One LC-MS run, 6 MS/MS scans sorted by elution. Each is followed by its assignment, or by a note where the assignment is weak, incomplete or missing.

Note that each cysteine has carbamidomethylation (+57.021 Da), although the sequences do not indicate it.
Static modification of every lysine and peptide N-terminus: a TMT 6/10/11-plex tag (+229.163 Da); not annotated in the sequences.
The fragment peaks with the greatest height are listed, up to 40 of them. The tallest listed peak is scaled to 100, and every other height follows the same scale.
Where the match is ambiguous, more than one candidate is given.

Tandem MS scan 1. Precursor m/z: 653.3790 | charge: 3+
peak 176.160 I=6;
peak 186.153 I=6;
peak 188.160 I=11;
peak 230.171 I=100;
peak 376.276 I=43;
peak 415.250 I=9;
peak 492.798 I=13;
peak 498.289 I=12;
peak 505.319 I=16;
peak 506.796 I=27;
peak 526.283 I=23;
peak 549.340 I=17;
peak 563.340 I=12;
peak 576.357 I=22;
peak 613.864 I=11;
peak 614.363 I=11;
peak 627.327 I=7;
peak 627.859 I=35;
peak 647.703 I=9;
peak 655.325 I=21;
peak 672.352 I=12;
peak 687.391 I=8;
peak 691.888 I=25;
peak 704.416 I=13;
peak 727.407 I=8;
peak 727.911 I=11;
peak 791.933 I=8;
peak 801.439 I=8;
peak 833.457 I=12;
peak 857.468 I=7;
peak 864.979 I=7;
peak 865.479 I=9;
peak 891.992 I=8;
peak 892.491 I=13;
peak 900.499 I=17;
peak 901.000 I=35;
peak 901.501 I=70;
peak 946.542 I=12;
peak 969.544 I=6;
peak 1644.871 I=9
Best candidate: D[Dehydrated]AQEKLEQAEK, probability 85%
Elemental formula: C77[13C]12H147N18[15N]3O27
Calculated mass: 1957.1089 Da
Cleavages seen: 8 of 10
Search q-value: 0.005
Explained peaks:
peak 176.160 I=6 <n/a>;
peak 186.153 I=6 <n/a>;
peak 188.160 I=11 <n/a>;
peak 230.171 I=100 <whole tag>;
peak 376.276 I=43 <y1+>;
peak 415.250 I=9 <n/a>;
peak 492.798 I=13 <n/a>;
peak 498.289 I=12 <a3+>;
peak 505.319 I=16 <y2+>;
peak 506.796 I=27 <b5++>;
peak 526.283 I=23 <b3+>;
peak 549.340 I=17 <n/a>;
peak 563.340 I=12 <b6++>;
peak 576.357 I=22 <y3+>;
peak 613.864 I=11 <n/a>;
peak 614.363 I=11 <n/a>;
peak 627.327 I=7 <a4+>;
peak 627.859 I=35 <b7++>;
peak 647.703 I=9 <p-NH3+++>;
peak 655.325 I=21 <b4+>;
peak 672.352 I=12 <n/a>;
peak 687.391 I=8 <y4-NH3+>;
peak 691.888 I=25 <b8++>;
peak 704.416 I=13 <y4+>;
peak 727.407 I=8 <b9++>;
peak 727.911 I=11 <b9++ isotope>;
peak 791.933 I=8 <b10++>;
peak 801.439 I=8 <n/a>;
peak 833.457 I=12 <y5+>;
peak 857.468 I=7 <n/a>;
peak 864.979 I=7 <n/a>;
peak 865.479 I=9 <n/a>;
peak 891.992 I=8 <n/a>;
peak 892.491 I=13 <n/a>;
peak 900.499 I=17 <n/a>;
peak 901.000 I=35 <n/a>;
peak 901.501 I=70 <n/a>;
peak 946.542 I=12 <y6+>;
peak 969.544 I=6 <n/a>;
peak 1644.871 I=9 <n/a>

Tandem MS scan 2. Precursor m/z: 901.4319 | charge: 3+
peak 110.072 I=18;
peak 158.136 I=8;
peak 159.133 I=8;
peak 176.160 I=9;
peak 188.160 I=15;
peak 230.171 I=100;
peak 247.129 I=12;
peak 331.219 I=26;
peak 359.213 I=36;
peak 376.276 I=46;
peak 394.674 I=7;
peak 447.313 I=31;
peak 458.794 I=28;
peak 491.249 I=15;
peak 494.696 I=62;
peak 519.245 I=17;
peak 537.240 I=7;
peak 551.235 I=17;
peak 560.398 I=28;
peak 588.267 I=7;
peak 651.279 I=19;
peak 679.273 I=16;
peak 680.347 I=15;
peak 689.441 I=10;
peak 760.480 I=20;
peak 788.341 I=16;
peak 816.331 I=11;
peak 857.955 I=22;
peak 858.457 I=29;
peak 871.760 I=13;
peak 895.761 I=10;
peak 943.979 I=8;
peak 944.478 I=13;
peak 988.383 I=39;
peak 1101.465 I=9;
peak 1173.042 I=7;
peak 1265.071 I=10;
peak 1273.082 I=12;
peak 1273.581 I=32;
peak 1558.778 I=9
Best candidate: ECCHGDLLECAD[Dehydrated]DRAELAK, probability 45% or ECCHGDLLECADD[Dehydrated]RAELAK, probability 45%
The doubt is over which residue is modified.
Explained peaks (top candidate):
peak 110.072 I=18 <immonium H>;
peak 158.136 I=8 <n/a>;
peak 159.133 I=8 <n/a>;
peak 176.160 I=9 <n/a>;
peak 188.160 I=15 <n/a>;
peak 230.171 I=100 <whole tag>;
peak 247.129 I=12 <n/a>;
peak 331.219 I=26 <a1+>;
peak 359.213 I=36 <b1+>;
peak 376.276 I=46 <y1+>;
peak 394.674 I=7 <n/a>;
peak 447.313 I=31 <y2+>;
peak 458.794 I=28 <y6++>;
peak 491.249 I=15 <a2+>;
peak 494.696 I=62 <b6++>;
peak 519.245 I=17 <b2+>;
peak 537.240 I=7 <n/a>;
peak 551.235 I=17 <b7++>;
peak 560.398 I=28 <y3+>;
peak 588.267 I=7 <n/a>;
peak 651.279 I=19 <a3+>;
peak 679.273 I=16 <b3+>;
peak 680.347 I=15 <y10++>;
peak 689.441 I=10 <y4+>;
peak 760.480 I=20 <y5+>;
peak 788.341 I=16 <a4+>;
peak 816.331 I=11 <b4+>;
peak 857.955 I=22 <y13++>;
peak 858.457 I=29 <y13++ isotope>;
peak 871.760 I=13 <n/a>;
peak 895.761 I=10 <p-NH3+++>;
peak 943.979 I=8 <y15++>;
peak 944.478 I=13 <y15++ isotope>;
peak 988.383 I=39 <b6+>;
peak 1101.465 I=9 <b7+>;
peak 1173.042 I=7 <n/a>;
peak 1265.071 I=10 <n/a>;
peak 1273.082 I=12 <n/a>;
peak 1273.581 I=32 <n/a>;
peak 1558.778 I=9 <n/a>

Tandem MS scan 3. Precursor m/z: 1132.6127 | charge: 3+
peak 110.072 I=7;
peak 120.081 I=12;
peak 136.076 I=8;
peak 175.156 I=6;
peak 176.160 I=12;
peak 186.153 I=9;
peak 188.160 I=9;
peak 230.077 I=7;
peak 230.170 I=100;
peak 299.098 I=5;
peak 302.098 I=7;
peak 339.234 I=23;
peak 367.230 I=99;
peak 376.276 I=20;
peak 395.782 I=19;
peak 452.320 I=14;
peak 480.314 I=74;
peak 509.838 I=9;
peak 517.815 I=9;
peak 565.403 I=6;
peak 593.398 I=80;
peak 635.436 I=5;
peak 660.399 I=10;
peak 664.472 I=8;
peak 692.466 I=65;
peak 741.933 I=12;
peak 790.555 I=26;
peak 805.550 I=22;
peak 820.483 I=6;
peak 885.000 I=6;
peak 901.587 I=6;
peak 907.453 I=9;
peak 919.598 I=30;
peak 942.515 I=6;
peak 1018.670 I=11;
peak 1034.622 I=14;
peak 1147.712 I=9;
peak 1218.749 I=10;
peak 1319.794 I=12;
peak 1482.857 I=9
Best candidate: HILVINDSQFDDEGVYTAEVEGKK as its M+2 isotope, probability 95%
Elemental formula: C143[13C]12H244N33[15N]3O48
Calculated mass: 3392.8072 Da
Cleavages seen: 14 of 23
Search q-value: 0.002
Explained peaks:
peak 110.072 I=7 <immonium H>;
peak 120.081 I=12 <immonium F>;
peak 136.076 I=8 <immonium Y>;
peak 175.156 I=6 <n/a>;
peak 176.160 I=12 <n/a>;
peak 186.153 I=9 <n/a>;
peak 188.160 I=9 <n/a>;
peak 230.077 I=7 <internal ND>;
peak 230.170 I=100 <whole tag>;
peak 299.098 I=5 <n/a>;
peak 302.098 I=7 <internal DEG>;
peak 339.234 I=23 <a1+>;
peak 367.230 I=99 <b1+>;
peak 376.276 I=20 <y1+>;
peak 395.782 I=19 <y3++>;
peak 452.320 I=14 <a2+>;
peak 480.314 I=74 <b2+>;
peak 509.838 I=9 <y5++>;
peak 517.815 I=9 <b7++>;
peak 565.403 I=6 <a3+>;
peak 593.398 I=80 <b3+>;
peak 635.436 I=5 <n/a>;
peak 660.399 I=10 <y8++>;
peak 664.472 I=8 <a4+>;
peak 692.466 I=65 <b4+>;
peak 741.933 I=12 <y9++>;
peak 790.555 I=26 <y3+>;
peak 805.550 I=22 <b5+>;
peak 820.483 I=6 <n/a>;
peak 885.000 I=6 <n/a>;
peak 901.587 I=6 <b6-H2O+>;
peak 907.453 I=9 <n/a>;
peak 919.598 I=30 <b6+>;
peak 942.515 I=6 <n/a>;
peak 1018.670 I=11 <y5+>;
peak 1034.622 I=14 <b7+>;
peak 1147.712 I=9 <y6+>;
peak 1218.749 I=10 <y7+>;
peak 1319.794 I=12 <y8+>;
peak 1482.857 I=9 <y9+>

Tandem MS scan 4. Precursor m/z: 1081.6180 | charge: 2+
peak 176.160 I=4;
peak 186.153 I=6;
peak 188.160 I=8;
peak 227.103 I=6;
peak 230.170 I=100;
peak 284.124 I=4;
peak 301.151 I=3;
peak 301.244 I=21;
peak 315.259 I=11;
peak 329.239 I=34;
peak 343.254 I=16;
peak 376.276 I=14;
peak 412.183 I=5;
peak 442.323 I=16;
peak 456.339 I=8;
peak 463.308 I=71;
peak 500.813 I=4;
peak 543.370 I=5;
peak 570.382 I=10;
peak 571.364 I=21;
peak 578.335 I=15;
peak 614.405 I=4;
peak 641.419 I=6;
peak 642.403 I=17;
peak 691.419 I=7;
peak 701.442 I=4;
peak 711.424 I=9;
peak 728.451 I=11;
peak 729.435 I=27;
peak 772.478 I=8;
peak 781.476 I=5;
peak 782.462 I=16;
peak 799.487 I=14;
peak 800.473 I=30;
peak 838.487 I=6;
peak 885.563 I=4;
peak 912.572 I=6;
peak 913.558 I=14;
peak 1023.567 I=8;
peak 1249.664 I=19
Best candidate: ILN[Deamidated]ASAIPEGQFIDSK, probability 50% or ILNASAIPEGQFIDSK as its M+1 isotope, probability 40%
The 1 Da shift has two readings: isotope or deamidation.
Explained peaks (top candidate):
peak 176.160 I=4 <n/a>;
peak 186.153 I=6 <n/a>;
peak 188.160 I=8 <n/a>;
peak 227.103 I=6 <internal PE>;
peak 230.170 I=100 <whole tag>;
peak 284.124 I=4 <internal PEG>;
peak 301.151 I=3 <n/a>;
peak 301.244 I=21 <n/a>;
peak 315.259 I=11 <a1+>;
peak 329.239 I=34 <n/a>;
peak 343.254 I=16 <b1+>;
peak 376.276 I=14 <y1+>;
peak 412.183 I=5 <internal PEGQ>;
peak 442.323 I=16 <n/a>;
peak 456.339 I=8 <b2+>;
peak 463.308 I=71 <y2+>;
peak 500.813 I=4 <n/a>;
peak 543.370 I=5 <a3+>;
peak 570.382 I=10 <n/a>;
peak 571.364 I=21 <b3+>;
peak 578.335 I=15 <y3+>;
peak 614.405 I=4 <a4+>;
peak 641.419 I=6 <n/a>;
peak 642.403 I=17 <b4+>;
peak 691.419 I=7 <y4+>;
peak 701.442 I=4 <a5+>;
peak 711.424 I=9 <b5-H2O+>;
peak 728.451 I=11 <n/a>;
peak 729.435 I=27 <b5+>;
peak 772.478 I=8 <a6+>;
peak 781.476 I=5 <n/a>;
peak 782.462 I=16 <b6-H2O+>;
peak 799.487 I=14 <n/a>;
peak 800.473 I=30 <b6+>;
peak 838.487 I=6 <y5+>;
peak 885.563 I=4 <a7+>;
peak 912.572 I=6 <n/a>;
peak 913.558 I=14 <b7+>;
peak 1023.567 I=8 <y7+>;
peak 1249.664 I=19 <y9+>

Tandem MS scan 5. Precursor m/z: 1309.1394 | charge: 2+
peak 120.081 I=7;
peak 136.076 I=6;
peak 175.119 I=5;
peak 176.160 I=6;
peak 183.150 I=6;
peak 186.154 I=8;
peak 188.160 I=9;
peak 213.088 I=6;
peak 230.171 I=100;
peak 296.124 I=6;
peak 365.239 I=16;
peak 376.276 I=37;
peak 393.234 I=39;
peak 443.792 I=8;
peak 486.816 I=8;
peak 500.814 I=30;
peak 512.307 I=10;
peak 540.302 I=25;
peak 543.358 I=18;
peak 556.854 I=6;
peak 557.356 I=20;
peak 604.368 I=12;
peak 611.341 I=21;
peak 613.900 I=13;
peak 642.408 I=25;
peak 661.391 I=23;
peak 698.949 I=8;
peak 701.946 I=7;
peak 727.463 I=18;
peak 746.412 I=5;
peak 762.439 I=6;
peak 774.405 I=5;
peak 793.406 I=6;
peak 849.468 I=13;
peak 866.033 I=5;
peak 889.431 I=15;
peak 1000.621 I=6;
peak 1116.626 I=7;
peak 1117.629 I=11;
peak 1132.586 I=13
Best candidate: YFAYDCESSFPGISTGPMK as its M+2 isotope, probability 99%
Elemental formula: C113[13C]8H177N23[15N]2O35S2
Calculated mass: 2614.2489 Da
Cleavages seen: 11 of 18
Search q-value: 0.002
Explained peaks:
peak 120.081 I=7 <immonium F>;
peak 136.076 I=6 <immonium Y>;
peak 175.119 I=5 <n/a>;
peak 176.160 I=6 <n/a>;
peak 183.150 I=6 <n/a>;
peak 186.154 I=8 <n/a>;
peak 188.160 I=9 <n/a>;
peak 213.088 I=6 <n/a>;
peak 230.171 I=100 <whole tag>;
peak 296.124 I=6 <n/a>;
peak 365.239 I=16 <a1+>;
peak 376.276 I=37 <y1+>;
peak 393.234 I=39 <b1+>;
peak 443.792 I=8 <n/a>;
peak 486.816 I=8 <n/a>;
peak 500.814 I=30 <n/a>;
peak 512.307 I=10 <a2+>;
peak 540.302 I=25 <b2+>;
peak 543.358 I=18 <n/a>;
peak 556.854 I=6 <n/a>;
peak 557.356 I=20 <n/a>;
peak 604.368 I=12 <y3+>;
peak 611.341 I=21 <b3+>;
peak 613.900 I=13 <n/a>;
peak 642.408 I=25 <n/a>;
peak 661.391 I=23 <y4+>;
peak 698.949 I=8 <n/a>;
peak 701.946 I=7 <n/a>;
peak 727.463 I=18 <n/a>;
peak 746.412 I=5 <a4+>;
peak 762.439 I=6 <y5+>;
peak 774.405 I=5 <b4+>;
peak 793.406 I=6 <n/a>;
peak 849.468 I=13 <y6+>;
peak 866.033 I=5 <n/a>;
peak 889.431 I=15 <b5+>;
peak 1000.621 I=6 <n/a>;
peak 1116.626 I=7 <y9+>;
peak 1117.629 I=11 <y9+ isotope>;
peak 1132.586 I=13 <n/a>

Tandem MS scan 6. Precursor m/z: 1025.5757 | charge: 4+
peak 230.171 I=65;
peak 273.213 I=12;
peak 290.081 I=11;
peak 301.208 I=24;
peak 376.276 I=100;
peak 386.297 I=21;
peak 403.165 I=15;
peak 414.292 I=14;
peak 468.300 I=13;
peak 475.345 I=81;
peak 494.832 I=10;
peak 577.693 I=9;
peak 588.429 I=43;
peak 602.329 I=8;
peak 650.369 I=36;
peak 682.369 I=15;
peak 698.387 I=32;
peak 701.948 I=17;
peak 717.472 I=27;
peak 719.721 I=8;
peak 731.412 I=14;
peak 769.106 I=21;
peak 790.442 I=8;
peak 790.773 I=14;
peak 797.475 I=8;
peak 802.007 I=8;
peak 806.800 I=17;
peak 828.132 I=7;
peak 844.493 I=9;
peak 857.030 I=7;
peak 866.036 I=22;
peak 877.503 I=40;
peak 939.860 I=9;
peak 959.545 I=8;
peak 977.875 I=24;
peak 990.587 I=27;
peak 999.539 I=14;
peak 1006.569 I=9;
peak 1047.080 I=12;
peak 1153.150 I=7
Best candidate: AIM[Oxidation]GSGKEDYTGKDVLILGGGDGGILCEIVK as its M+1 isotope, probability 90%
Elemental formula: C169[13C]16H309N39[15N]4O55S2
Calculated mass: 4097.2564 Da
Cleavages seen: 12 of 30
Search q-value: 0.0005
Explained peaks:
peak 230.171 I=65 <whole tag>;
peak 273.213 I=12 <a1+>;
peak 290.081 I=11 <internal CE>;
peak 301.208 I=24 <b1+>;
peak 376.276 I=100 <y1+>;
peak 386.297 I=21 <a2+>;
peak 403.165 I=15 <internal LCE>;
peak 414.292 I=14 <b2+>;
peak 468.300 I=13 <n/a>;
peak 475.345 I=81 <y2+>;
peak 494.832 I=10 <n/a>;
peak 577.693 I=9 <n/a>;
peak 588.429 I=43 <y3+>;
peak 602.329 I=8 <n/a>;
peak 650.369 I=36 <n/a>;
peak 682.369 I=15 <b9++>;
peak 698.387 I=32 <n/a>;
peak 701.948 I=17 <n/a>;
peak 717.472 I=27 <y4+>;
peak 719.721 I=8 <b14+++>;
peak 731.412 I=14 <n/a>;
peak 769.106 I=21 <n/a>;
peak 790.442 I=8 <b16+++>;
peak 790.773 I=14 <b16+++ isotope>;
peak 797.475 I=8 <n/a>;
peak 802.007 I=8 <n/a>;
peak 806.800 I=17 <n/a>;
peak 828.132 I=7 <b17+++>;
peak 844.493 I=9 <n/a>;
peak 857.030 I=7 <n/a>;
peak 866.036 I=22 <n/a>;
peak 877.503 I=40 <y5+>;
peak 939.860 I=9 <n/a>;
peak 959.545 I=8 <n/a>;
peak 977.875 I=24 <n/a>;
peak 990.587 I=27 <y6+>;
peak 999.539 I=14 <n/a>;
peak 1006.569 I=9 <n/a>;
peak 1047.080 I=12 <n/a>;
peak 1153.150 I=7 <n/a>

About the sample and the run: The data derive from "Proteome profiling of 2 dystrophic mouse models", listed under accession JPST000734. Organism of origin: Mus musculus. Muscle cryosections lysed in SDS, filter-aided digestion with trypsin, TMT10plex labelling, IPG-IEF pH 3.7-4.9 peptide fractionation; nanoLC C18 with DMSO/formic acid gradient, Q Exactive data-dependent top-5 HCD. The sample: strain: C57BL/6 background; material: tibialis anterior muscle; health: mixed: healthy and Duchenne muscular dystrophy models; time: 16 weeks of age; multiplexed genotypes: wild type, mdx, mdx52 (3 mice each); fraction: IEF fraction 44. The peptides result from digestion with trypsin. Note that the data were acquired on Q Exactive with HCD fragmentation.